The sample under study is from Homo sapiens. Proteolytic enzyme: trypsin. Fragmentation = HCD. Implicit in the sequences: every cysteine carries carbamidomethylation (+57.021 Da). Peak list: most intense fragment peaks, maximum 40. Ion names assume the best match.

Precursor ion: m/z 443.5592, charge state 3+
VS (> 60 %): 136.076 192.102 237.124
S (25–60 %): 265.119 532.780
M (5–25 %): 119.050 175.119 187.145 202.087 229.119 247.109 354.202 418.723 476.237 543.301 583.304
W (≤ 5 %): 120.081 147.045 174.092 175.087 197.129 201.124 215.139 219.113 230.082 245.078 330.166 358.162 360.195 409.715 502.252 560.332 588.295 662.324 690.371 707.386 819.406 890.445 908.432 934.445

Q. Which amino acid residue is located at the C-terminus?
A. R = arginine.

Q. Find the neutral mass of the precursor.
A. That works out to 1327.656 Da: (m/z − 1.00728) × 3.

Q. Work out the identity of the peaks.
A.
120.081 → immonium F
136.076 → immonium Y
175.119 → y1
187.145 → int(TL-28)
197.129 → int(TL-18)
201.124 → int(LD-28)
215.139 → int(TL)
229.119 → int(LD)
237.124 → a2
245.078 → int(DE)
247.109 → b2-18
265.119 → b2
330.166 → int(TLD)
354.202 → y6^2
358.162 → int(LDE)
360.195 → b3-18
409.715 → y7-18^2
418.723 → y7^2
476.237 → y8^2
532.780 → y9^2
543.301 → y5-17
560.332 → y5
583.304 → y10^2
690.371 → y6-17
819.406 → y7-17
934.445 → y8-17

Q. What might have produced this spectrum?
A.
- YTLDEFGTARR [firm, 99%]

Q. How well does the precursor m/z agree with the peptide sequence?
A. That is an error of +2.8 ppm, since the calculated m/z is 443.5580.

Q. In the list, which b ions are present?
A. b2.

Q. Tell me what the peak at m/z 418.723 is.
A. Assignment for m/z 418.723: y7^2, i.e. the last 7 residues (EFGTARR), charge 2+.